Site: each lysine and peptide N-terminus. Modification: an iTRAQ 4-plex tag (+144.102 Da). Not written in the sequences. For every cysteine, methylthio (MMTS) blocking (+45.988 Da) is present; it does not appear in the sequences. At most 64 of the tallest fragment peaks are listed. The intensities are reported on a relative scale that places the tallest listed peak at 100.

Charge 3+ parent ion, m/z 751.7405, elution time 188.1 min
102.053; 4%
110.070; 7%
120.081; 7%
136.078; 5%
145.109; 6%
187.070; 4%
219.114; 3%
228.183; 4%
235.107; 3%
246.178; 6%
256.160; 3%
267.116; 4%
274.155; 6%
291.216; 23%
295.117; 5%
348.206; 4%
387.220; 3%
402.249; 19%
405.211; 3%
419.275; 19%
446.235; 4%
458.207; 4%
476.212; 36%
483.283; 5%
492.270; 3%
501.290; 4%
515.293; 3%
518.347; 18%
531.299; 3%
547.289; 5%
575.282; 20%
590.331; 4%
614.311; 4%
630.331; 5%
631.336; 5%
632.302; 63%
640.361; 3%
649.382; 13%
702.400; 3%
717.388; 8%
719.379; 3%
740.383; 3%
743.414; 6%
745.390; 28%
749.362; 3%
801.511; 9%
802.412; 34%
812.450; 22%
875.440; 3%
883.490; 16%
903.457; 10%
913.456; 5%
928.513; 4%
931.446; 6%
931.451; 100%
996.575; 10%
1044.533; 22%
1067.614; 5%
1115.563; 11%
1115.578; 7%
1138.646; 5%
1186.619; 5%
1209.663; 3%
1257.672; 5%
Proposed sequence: ESDVGLGEIAAALAYMVQK (0.99)
Formula: C94[13C]6H165N23[15N]2O31S | Precursor error: +1.4 ppm | Bonds covered: 17 of 18 | Taxon: Acidithiobacillus ferrooxidans | Precursor neutral mass: 2252.200 Da | Residues whose order the peaks leave open: S2-D3
Peak identities:
  136.08 imm Y
  145.11 whole tag
  187.07 int GE
  235.11 int AY
  274.16 b1
  291.22 y1
  402.25 y2-NH3
  419.28 y2
  458.21 b3-H2O
  476.21 b3
  518.35 y3
  547.29 a4
  575.28 b4
  632.30 b5
  649.38 y4
  717.39 y12-H2O²⁺
  745.39 b6
  802.41 b7
  812.45 y5
  883.49 y6
  903.46 a8
  913.46 b8-H2O
  931.45 b8
  996.58 y7
  1044.53 b9
  1067.61 y8
  1115.56 b10
  1138.65 y9
  1186.62 b11
  1209.66 y10

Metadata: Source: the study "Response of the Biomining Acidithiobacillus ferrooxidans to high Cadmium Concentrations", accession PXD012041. Sampled organism(s): Acidithiobacillus ferrooxidans ATCC 53993. Sample details: strain: ATCC 53993; material: cells; itraq mix: control (114), adapted to 100 mM CdSO4 (115), 60 min shock in 75 mM CdSO4 (116). Proteins were cut into peptides with trypsin. Note that the instrument was TripleTOF 5600.